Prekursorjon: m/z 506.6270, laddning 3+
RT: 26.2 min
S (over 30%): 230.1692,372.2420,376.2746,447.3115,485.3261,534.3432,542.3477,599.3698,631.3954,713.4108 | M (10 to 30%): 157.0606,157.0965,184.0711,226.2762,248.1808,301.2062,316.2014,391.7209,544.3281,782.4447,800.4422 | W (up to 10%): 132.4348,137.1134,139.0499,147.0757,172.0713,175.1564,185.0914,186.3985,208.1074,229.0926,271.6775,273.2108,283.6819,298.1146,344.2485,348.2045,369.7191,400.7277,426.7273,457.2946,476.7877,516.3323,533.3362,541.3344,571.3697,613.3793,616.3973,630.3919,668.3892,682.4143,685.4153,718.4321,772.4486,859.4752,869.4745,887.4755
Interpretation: [+229.1629]-AALGGNSSPSAK[+229.1629] - 0.99
Modified residues: a TMT 6/10/11-plex tag on the N-terminus and a TMT 6/10/11-plex tag on K12
Monoisotopic mass: 1516.8615 Da
Bonds covered: 11 of 11
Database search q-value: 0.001
Protein: Large ribosomal subunit protein P2 (RPLP2, P05387)
Location: 10-21
Taxon: Homo sapiens
Neutral mass: 1516.859 Da
Termini: one end was not made by the enzyme
Order not shown by the fragments: none
Peak annotations: 157.0965: int. SP-CO; 172.0713: int. GN; 185.0914: int. SP; 229.0926: int. GGN; 230.1692: whole tag; 273.2108: a1+; 301.2062: b1+; 316.2014: y4++; 344.2485: a2+; 372.2420: b2+; 376.2746: y1+; 447.3115: y2+; 485.3261: b3+; 516.3323: y3-H2O+; 534.3432: y3+; 542.3477: b4+; 599.3698: b5+; 613.3793: y4-H2O+; 631.3954: y4+; 685.4153: a6+; 713.4108: b6+; 718.4321: y5+; 772.4486: a7+; 800.4422: b7+; 859.4752: a8+; 887.4755: b8+

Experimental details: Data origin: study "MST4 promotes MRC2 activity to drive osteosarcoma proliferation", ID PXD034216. Source organism: Homo sapiens. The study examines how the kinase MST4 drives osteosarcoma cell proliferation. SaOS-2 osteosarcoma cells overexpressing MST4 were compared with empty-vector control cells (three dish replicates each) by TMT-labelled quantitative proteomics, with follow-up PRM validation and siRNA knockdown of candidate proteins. Experimental condition: strain: SaOS-2; material: osteosarcoma cells; tmt mix: MST4 overexpression and empty vector control, three replicates each. Protein cleavage by trypsin. Spectra from Orbitrap Fusion, fragmentation method HCD.